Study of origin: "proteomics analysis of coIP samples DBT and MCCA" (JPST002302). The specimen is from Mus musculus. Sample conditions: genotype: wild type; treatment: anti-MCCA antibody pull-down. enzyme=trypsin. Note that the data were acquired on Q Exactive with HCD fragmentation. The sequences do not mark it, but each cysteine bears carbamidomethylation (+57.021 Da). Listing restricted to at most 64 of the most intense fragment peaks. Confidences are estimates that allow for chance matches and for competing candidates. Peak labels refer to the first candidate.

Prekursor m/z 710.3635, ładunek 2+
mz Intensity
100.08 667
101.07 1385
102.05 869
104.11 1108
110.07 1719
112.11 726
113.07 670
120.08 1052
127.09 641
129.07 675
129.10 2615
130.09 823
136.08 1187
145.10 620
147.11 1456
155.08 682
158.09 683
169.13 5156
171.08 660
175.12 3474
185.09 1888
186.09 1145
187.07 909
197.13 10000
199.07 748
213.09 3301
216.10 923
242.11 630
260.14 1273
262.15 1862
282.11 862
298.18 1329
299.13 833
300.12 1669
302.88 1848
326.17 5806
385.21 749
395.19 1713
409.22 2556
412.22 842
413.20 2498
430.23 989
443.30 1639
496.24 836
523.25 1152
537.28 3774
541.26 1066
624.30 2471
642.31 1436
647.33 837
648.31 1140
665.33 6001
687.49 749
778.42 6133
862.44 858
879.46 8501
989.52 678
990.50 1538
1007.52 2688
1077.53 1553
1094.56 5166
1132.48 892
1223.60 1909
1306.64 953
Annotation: 197.13 [b2], 879.46 [y7], 778.42 [y6], 665.33 [y5], 326.17 [b3], 1094.56 [y9], 169.13 [a2], 537.28 [y4], 175.12 [y1], 1007.52 [y8], 409.22 [y3], 413.20 [b4], 624.30 [b6-H2O], 1223.60 [y10], 262.15 [y2], 395.19 [b4-H2O], 1077.53 [y9-NH3], 990.50 [y8-NH3], 642.31 [b6], 101.07 [imm Q], 298.18 [a3], 523.25 [b5-H2O], 648.31 [y5-NH3], 541.26 [b5], 120.08 [imm F], 430.23 [int SQTL], 216.10 [int SQ], 187.07 [int GE], 102.05 [imm E], 862.44 [y7-NH3], 647.33 [y5-H2O], 385.21 [a4], 112.11 [a1], 158.09 [y1-NH3], 989.52 [y8-H2O]
Top hit: [Delta:H(2)C(2)]-LGESQTLQQFSR (confidence 0.90)
Mods: an acetaldehyde adduct on the N-terminus; Calculated mass: 1418.7154 Da; Explained intensity: 73%; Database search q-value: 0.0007; Protein: Spectrin alpha chain, non-erythrocytic 1 (Sptan1, P16546); Protein positions: 1547-1558; Residues whose order the peaks leave open: L1-G2